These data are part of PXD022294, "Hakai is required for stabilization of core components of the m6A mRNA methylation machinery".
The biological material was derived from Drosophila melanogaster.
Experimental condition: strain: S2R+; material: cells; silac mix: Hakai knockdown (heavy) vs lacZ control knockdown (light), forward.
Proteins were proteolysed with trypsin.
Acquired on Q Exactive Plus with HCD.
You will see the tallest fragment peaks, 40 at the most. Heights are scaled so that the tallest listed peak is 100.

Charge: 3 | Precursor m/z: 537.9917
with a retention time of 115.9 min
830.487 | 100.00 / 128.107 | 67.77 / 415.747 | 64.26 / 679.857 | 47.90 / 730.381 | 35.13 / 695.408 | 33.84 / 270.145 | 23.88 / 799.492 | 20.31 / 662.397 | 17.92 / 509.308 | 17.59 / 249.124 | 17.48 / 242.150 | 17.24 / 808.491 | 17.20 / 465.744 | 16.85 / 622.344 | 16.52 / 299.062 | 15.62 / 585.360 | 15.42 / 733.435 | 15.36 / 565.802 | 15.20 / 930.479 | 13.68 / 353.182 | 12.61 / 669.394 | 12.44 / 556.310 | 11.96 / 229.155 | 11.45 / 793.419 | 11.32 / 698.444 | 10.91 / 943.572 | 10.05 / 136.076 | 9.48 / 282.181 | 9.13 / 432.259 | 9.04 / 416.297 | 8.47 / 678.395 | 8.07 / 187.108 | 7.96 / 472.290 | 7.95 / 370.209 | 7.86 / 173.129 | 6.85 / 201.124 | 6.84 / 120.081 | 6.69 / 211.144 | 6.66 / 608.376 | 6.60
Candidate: VSIQQIIPAGGLHIR(+10.01) [probable]
Modifications: a heavy SILAC label on R15
Theoretical neutral mass: 1610.9496 Da
Precursor mass error: +2.3 ppm
Backbone bonds with an ion: 6 of 14
Observed mass: 1610.953 Da
Order not fixed by the main ion series: V1-S2, I3-Q5, G10-R15
Assigned peaks:
  187.108 b2
  282.181 b3-H2O
  370.209 int. IQQ
  415.747 y8(2+)
  472.290 y9(2+)
  556.310 b5
  662.397 y6
  669.394 b6
  733.435 y7
  830.487 y8
  943.572 y9